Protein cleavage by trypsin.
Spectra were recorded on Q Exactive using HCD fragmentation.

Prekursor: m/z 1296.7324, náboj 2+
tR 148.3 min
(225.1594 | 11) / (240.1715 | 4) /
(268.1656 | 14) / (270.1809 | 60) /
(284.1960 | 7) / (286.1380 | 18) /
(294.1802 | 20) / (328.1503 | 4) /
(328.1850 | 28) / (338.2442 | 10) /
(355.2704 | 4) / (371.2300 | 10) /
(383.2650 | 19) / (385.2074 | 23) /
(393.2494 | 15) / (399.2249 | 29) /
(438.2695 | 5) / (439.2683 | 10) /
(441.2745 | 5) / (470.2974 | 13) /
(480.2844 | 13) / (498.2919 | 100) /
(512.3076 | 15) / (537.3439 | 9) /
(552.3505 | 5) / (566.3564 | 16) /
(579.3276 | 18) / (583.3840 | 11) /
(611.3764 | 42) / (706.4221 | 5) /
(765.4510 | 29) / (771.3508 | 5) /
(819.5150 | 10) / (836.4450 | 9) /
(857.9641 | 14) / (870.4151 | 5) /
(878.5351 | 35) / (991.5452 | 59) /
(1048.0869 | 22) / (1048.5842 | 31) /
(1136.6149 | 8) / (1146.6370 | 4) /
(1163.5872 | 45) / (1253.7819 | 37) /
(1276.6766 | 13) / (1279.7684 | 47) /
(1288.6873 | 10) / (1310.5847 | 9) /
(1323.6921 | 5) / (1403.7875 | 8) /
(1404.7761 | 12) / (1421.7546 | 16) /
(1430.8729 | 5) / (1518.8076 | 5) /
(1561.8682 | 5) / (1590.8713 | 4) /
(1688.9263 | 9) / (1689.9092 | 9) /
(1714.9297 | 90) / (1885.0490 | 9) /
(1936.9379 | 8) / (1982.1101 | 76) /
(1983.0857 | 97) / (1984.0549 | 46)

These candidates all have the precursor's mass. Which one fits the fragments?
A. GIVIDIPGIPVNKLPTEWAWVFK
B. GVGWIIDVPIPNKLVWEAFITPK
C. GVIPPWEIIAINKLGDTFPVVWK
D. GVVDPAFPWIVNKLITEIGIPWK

A, sequence GIVIDIPGIPVNKLPTEWAWVFK. A count of matched b and y ions gives 19 for A, 0 for B, 2 for C and 1 for D.

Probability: 99%
Identified fragments: [(294.1802, "y2 +FK"), (393.2494, "y3 +V"), (579.3276, "y4 +W"), (836.4450, "y6 +WA"), (1163.5872, "y9 +PTE"), (1276.6766, "y10 +L"), (1404.7761, "y11 +K"), (1518.8076, "y12 +N"), (1714.9297, "y14 +PV"), (857.9641, "y14(2+)"), (1885.0490, "y16 +GI"), (991.5452, "y17(2+) +P"), (1048.0869, "y18(2+) +I"), (270.1809, "b3 +GIV"), (383.2650, "b4 +I"), (498.2919, "b5 +D"), (611.3764, "b6 +I"), (765.4510, "b8 +PG"), (878.5351, "b9 +I"), (480.2844, "b5-18"), (355.2704, "a4"), (470.2974, "a5"), (583.3840, "a6"), (268.1656, "int(IPG)"), (328.1503, "int(PTE)"), (328.1850, "int(VID)"), (439.2683, "int(PVNK)"), (552.3505, "int(PVNKL)"), (771.3508, "int(PTEWAW)"), (1048.5842, "y18(2+) 13C")]